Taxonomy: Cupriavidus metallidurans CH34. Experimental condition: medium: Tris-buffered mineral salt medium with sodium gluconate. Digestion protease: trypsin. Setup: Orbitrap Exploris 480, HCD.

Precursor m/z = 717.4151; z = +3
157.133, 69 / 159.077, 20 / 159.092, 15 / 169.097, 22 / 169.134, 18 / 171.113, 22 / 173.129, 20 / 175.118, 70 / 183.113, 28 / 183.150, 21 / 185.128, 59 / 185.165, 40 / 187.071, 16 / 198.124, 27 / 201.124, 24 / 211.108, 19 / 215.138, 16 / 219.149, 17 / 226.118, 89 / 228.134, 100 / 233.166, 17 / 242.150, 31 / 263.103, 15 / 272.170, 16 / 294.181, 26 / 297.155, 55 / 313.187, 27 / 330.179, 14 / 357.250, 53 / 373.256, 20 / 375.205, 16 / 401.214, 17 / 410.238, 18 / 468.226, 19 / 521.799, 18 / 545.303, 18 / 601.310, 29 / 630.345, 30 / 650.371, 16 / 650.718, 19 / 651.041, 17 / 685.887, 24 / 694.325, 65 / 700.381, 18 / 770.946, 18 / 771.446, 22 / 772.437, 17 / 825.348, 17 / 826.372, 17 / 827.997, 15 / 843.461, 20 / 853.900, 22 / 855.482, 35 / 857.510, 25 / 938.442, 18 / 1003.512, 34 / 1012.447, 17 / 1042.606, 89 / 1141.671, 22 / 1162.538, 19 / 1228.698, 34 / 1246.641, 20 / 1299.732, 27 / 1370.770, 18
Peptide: LSPQALGLAASVGQAK[Carbamidomethyl]LDVVR
Confidence: weak
Next best: LSPQALGLAASVGQAKLD[Carbamidomethyl]VVR, weak
Protein: Molybdopterin molybdenumtransferase (moeA, Q1LLY3)
Organism: Cupriavidus metallidurans
Marked peaks for the first candidate: 1042.606 = y9 | 175.118 = y1 | 297.155 = PQA internal | 1228.698 = y11 | 242.150 = ALG internal | 183.113 = b2-H2O | 313.187 = QAL internal | 1299.732 = y12 | 857.510 = y7 | 201.124 = b2 | 685.887 = y13++ | 1141.671 = y10 | 771.446 = y15++ isotope | 373.256 = y3 | 173.129 = a2 | 410.238 = PQAL internal | 1370.770 = y13 | 770.946 = y15++ | 521.799 = y9++ | 650.371 = y12++